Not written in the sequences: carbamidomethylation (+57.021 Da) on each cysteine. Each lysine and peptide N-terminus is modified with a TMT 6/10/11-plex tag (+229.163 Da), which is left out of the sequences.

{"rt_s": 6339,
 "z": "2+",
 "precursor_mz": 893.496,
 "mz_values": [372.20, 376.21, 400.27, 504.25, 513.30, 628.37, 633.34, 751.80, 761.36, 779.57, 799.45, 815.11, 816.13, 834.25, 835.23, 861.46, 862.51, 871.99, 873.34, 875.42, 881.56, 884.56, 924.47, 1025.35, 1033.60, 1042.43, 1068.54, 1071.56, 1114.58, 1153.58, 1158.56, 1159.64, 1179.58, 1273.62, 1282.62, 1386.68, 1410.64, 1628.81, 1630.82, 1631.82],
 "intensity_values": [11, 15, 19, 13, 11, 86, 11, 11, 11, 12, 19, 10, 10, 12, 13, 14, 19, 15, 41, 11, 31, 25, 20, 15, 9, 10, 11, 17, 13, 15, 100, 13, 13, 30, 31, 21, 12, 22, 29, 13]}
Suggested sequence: GIIDSFYQEQK - firm, 99%
Elemental formula: C76[13C]8H130N16[15N]2O24; Calculated monoisotopic mass: 1784.9714 Da; Share of listed intensity explained: 59%; Bonds covered: 9 of 10; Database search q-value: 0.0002; Taxon: Homo sapiens; Neutral mass: 1784.977 Da
Ion assignments:
ion	m/z
y7	1158.56
b4	628.37
b9	1282.62
y8	1273.62
precursor-18^2+	884.56
y9	1386.68
y5	924.47
b2	400.27
b6	862.51
y6	1071.56
b8	1153.58
y1	376.21
y2	504.25
y7 isotope	1159.64
b10	1410.64
y4	761.36
y3	633.34
a2	372.20
b3	513.30

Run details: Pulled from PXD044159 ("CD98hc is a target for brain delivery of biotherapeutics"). Species: Homo sapiens. Digested with trypsin. Instrument used: Orbitrap Fusion. Fragmentation used: CID. The fragment scans are low resolution (about ±0.5 m/z).